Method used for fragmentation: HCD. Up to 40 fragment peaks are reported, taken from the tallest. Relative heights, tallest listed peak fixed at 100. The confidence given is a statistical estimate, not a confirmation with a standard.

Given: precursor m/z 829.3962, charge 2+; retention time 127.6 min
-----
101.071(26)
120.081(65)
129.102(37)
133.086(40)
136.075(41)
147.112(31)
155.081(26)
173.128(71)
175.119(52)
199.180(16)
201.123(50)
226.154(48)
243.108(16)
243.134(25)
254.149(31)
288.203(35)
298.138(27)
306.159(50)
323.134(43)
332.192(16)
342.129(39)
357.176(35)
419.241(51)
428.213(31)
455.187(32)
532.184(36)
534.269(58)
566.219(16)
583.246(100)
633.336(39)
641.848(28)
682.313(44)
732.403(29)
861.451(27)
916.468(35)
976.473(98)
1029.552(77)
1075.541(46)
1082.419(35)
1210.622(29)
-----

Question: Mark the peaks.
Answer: 175.12 -> y1, 306.16 -> y2, 419.24 -> y3, 534.27 -> y4, 633.34 -> y5, 732.40 -> y6, 861.45 -> y7, 976.47 -> y8, 1075.54 -> y9, 455.19 -> b4, 583.25 -> b5, 682.31 -> b6, 323.13 -> b3-H2O, 566.22 -> b5-NH3, 243.11 -> internal QN, 101.07 -> Q immonium

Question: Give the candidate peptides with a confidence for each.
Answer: [Gln->pyro-Glu]-QTQNQVDEVVDIMR (very strong)

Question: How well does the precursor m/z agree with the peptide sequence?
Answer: The calculated value is m/z 829.3961, and the resulting error is +0.1 ppm.

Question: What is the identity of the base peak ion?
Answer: Assignment for m/z 583.246: b5, i.e. the first 5 residues (QTQNQ), charge 1+.

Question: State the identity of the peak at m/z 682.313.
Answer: The signal at m/z 682.313 is annotated b6: the first 6 residues (QTQNQV), charge 1+.

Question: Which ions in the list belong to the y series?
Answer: y1, y2, y3, y4, y5, y6, y7, y8 and y9.